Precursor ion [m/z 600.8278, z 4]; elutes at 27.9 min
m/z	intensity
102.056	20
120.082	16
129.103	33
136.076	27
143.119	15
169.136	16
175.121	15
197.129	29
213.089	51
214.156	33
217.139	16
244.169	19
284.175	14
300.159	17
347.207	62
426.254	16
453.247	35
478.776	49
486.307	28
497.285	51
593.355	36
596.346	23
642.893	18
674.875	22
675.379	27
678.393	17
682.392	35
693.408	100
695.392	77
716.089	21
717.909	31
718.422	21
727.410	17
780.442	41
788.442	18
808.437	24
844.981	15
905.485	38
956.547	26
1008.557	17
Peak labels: y2 284.175 | y4 426.254 | y5 497.285 | y6 596.346 | y7 693.408 | y7^2 347.207 | y8 808.437 | y9 905.485 | y9^2 453.247 | y1-H2O 129.103 | b13-H2O^2 674.875 | b13-NH3^2 675.379 | a2 214.156 | immonium E 102.056
Sequence: QIGLDLGKAELIDEPDPVAAAHK
P(correct): 90%
Alternatives: none in contention
PTMs: none; Formula: C106H174N28O35; Calculated mass: 2399.2696 Da; Matched intensity: 42%; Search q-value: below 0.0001; Organism: Acididesulfobacillus acetoxydans; Neutral mass: 2399.282 Da; Order not fixed by the main ion series: Q1-E14, H22-K23

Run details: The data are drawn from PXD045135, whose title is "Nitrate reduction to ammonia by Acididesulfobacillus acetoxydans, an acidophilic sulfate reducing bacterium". The origin of the sample is Acididesulfobacillus acetoxydans. Conditions of this sample: strain: DSM 29876; material: cells; medium: anoxic basal medium with glycerol and yeast extract; time: mid-exponential phase; treatment: sulfate as electron acceptor (20 mM sulfate). Proteolysis was carried out with trypsin. MS/MS on Orbitrap Exploris 480, fragmentation by HCD.